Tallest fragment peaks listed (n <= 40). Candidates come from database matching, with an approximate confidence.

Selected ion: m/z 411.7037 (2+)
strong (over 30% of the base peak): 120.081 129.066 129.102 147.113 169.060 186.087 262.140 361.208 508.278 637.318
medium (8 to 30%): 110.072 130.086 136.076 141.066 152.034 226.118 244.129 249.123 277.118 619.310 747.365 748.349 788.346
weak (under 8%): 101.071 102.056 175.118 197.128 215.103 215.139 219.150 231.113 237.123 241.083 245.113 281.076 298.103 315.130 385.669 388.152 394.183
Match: GQEFVDK - firm
Calculated monoisotopic mass: 821.3919 Da
Protein match: Apolipoprotein Bb, tandem duplicate 1 isoform X1 (apobb.1, A0A8M2B7H0)
Position in protein: 3663-3669
Organism: Danio rerio
Precursor neutral mass: 821.393 Da
Order taken from the database: G1-Q2
Annotated peaks: 147.113 y1; 262.140 y2; 361.208 y3; 508.278 y4; 637.318 y5; 186.087 b2; 315.130 b3; 129.102 y1-H2O; 130.086 y1-NH3; 244.129 y2-H2O; 245.113 y2-NH3; 619.310 y5-H2O; 747.365 y6-H2O; 748.349 y6-NH3; 169.060 b2-NH3; 298.103 b3-NH3; 215.103 int VD; 249.123 int EF-CO; 277.118 int EF; 101.071 immonium Q; 102.056 immonium E; 120.081 immonium F

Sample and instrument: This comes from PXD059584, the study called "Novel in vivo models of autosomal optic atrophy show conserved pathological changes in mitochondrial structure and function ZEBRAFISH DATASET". Sample from Danio rerio. The sample: material: larval heads. Peptides were generated by digestion with trypsin. What were the spectra measured on? Q Exactive. The peak lists were processed by MaxQuant, which moves fragments of known charge to their 1+ m/z.